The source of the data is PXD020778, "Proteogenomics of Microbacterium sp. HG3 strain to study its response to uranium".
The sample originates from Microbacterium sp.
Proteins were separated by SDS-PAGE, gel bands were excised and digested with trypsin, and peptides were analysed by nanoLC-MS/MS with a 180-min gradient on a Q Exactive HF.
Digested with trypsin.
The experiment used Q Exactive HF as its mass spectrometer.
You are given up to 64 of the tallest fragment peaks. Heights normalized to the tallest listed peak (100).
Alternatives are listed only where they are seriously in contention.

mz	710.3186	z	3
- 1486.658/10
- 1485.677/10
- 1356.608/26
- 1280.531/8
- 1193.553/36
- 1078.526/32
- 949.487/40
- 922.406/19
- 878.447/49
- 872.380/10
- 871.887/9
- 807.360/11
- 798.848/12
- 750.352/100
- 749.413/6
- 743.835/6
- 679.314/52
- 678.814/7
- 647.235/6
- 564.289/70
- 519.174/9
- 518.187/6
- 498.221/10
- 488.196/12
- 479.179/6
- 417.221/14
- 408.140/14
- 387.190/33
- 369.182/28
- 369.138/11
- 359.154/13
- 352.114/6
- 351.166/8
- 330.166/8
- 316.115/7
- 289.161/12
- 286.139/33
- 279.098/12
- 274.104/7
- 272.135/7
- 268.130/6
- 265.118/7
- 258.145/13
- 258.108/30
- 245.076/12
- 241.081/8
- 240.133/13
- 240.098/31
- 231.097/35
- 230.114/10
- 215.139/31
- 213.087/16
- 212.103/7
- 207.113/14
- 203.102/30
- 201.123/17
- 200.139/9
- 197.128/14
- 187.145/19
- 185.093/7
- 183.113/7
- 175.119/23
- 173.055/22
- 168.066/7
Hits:
  GDITEQEYDEAKADFQNR	0.99
Modifications: none
Calculated mass: 2127.9345 Da
Precursor mass error: -0.3 ppm
Matched intensity: 81%
Cleavages seen: 15 of 17
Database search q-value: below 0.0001
Observed mass: 2127.934 Da
Order not shown by the fragments: G1-D2, Q6-E7
Interpreted peaks: y6 = 750.352 | y4 = 564.289 | y5 = 679.314 | y7 = 878.447 | y8 = 949.487 | y10 = 1193.553 | internal TE = 231.097 | b3 = 286.139 | b4 = 387.190 | y9 = 1078.526 | internal EQ-H2O = 240.098 | internal IT = 215.139 | internal TE-CO = 203.102 | internal EQ = 258.108 | y11 = 1356.608 | y1 = 175.119 | b2 = 173.055 | internal IT-CO = 187.145 | y15^2+ = 922.406 | internal TE-H2O = 213.087 | y3 = 417.221 | internal IT-H2O = 197.128 | internal EYD = 408.140 | internal TEQ = 359.154 | a3 = 258.145 | internal YD = 279.098 | internal DE = 245.076 | y2 = 289.161 | y13-NH3^2+ = 798.848 | internal TEQE = 488.196 | y13^2+ = 807.360 | internal EQ-CO = 230.114 | b5-H2O = 498.221 | internal AK = 200.139 | y14^2+ = 871.887 | internal DIT = 330.166 | y2-NH3 = 272.135 | internal DEA = 316.115 | y11^2+ = 678.814 | internal YDEA = 479.179 | b3-H2O = 268.130